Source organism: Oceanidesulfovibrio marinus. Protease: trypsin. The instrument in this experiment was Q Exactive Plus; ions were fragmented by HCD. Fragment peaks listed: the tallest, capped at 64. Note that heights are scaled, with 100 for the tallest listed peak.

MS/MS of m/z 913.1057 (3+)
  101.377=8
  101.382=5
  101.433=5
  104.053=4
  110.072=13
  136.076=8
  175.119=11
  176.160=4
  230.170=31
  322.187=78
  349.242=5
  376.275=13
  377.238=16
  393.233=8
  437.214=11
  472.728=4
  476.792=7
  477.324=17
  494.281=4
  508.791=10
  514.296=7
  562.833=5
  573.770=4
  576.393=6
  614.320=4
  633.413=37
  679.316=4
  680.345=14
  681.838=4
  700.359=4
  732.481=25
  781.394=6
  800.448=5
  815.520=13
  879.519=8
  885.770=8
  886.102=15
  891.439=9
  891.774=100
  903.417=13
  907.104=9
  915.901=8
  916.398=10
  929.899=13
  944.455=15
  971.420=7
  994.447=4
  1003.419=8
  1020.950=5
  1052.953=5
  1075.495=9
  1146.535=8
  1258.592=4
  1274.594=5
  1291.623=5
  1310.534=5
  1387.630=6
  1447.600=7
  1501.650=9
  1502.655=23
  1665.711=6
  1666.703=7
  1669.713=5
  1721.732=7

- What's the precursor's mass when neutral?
  Mass (neutral) 2736.295 Da, computed as (m/z − 1.00728) × 3.

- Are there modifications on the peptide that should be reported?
  Yes, modified as follows: a TMT 6/10/11-plex tag on the N-terminus, carbamidomethylation on C12, oxidation on M15 and a TMT 6/10/11-plex tag on K20.

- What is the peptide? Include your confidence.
  [TMT6plex]-YTADTYMAQTAC[Carbamidomethyl]DHM[Oxidation]VGVTK[TMT6plex]
Conf.: confident

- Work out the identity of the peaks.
  m/z 376.275: y1
m/z 477.324: y2
m/z 576.393: y3
m/z 633.413: y4
m/z 732.481: y5
m/z 879.519: y6
m/z 508.791: y7++
m/z 1291.623: y9
m/z 681.838: y10++
m/z 393.233: b1
m/z 494.281: b2
m/z 680.345: b4
m/z 781.394: b5
m/z 944.455: b6
m/z 1075.495: b7
m/z 1146.535: b8
m/z 1274.594: b9
m/z 1721.732: b13
m/z 929.899: b14++
m/z 1003.419: b15++
m/z 1052.953: b16++
m/z 815.520: y6-CH4SO
m/z 476.792: y7-CH4SO++
m/z 891.774: precursor-CH4SO+++
m/z 907.104: precursor-H2O+++
m/z 104.053: immonium M
m/z 110.072: immonium H
m/z 136.076: immonium Y
m/z 230.170: tag ion

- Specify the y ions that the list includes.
  y1, y2, y3, y4, y5, y6, y7, y9 and y10.

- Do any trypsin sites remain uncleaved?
  None present.